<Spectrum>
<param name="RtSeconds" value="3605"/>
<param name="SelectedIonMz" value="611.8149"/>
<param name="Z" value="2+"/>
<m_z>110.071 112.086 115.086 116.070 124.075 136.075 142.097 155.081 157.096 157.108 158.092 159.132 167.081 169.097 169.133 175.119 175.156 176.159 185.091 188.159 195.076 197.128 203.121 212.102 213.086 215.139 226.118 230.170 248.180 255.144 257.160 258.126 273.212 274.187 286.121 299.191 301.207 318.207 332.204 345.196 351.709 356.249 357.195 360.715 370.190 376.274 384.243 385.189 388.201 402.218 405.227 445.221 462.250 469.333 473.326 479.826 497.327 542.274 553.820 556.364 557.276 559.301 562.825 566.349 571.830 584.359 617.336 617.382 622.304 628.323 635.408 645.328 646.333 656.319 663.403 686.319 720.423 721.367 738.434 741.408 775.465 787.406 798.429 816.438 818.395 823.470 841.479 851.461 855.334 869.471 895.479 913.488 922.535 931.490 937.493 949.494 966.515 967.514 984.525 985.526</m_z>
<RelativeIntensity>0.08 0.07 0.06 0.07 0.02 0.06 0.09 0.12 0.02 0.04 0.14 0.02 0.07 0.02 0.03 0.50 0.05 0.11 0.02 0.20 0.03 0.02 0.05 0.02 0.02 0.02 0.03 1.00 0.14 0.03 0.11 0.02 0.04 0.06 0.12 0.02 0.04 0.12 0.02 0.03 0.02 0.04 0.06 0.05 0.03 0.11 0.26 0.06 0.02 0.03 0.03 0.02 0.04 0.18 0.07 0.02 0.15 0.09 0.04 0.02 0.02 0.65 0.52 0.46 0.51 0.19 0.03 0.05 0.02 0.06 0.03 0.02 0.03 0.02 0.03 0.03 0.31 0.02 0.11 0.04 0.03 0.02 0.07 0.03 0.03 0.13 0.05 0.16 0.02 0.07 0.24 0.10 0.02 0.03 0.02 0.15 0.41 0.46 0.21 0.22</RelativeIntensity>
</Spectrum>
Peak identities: 175.12 -> y1 +R, 274.19 -> y2 +V, 405.23 -> y3 +M, 462.25 -> y4 +G, 559.30 -> y5 +P, 384.24 -> b2 +[+229.1629]-PG, 497.33 -> b3 +L, 818.40 -> b6 +S[+79.9663]PG, 157.11 -> y1-H2O, 158.09 -> y1-NH3, 257.16 -> y2-NH3, 388.20 -> y3-NH3, 445.22 -> y4-NH3, 542.27 -> y5-NH3, 628.32 -> y6-H3PO4, 741.41 -> y7-H3PO4, 798.43 -> y8-H3PO4, 566.35 -> b4-H3PO4, 663.40 -> b5-H3PO4, 720.42 -> b6-H3PO4, 851.46 -> b7-H3PO4, 356.25 -> a2, 469.33 -> a3, 562.83 -> p-H3PO4(2+), 286.12 -> internal PGM, 385.19 -> internal PGMV, 112.09 -> R-NH3 immonium, 230.17 -> cleaved tag
Shortlist: {"[+229.1629]-PGLS[+79.9663]PGMVR": "firm, 99%"}
Chemical formula: C47[13C]4H89N13[15N]O16PS
Monoisotopic mass: 1221.6144 Da
Precursor error: +0.7 ppm
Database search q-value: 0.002
Source protein: Filamin-A (FLNA, P21333)
Protein positions: 1456-1464
Species: Homo sapiens
Measured neutral mass: 1221.615 Da

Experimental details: The sample originates from Homo sapiens. Recorded for this sample: strain: KKU-213; material: biliary tract cancer cells; extract: IMAC phosphopeptide enrichment. The protein sample was treated with trypsin for digestion. These spectra were measured on Q Exactive.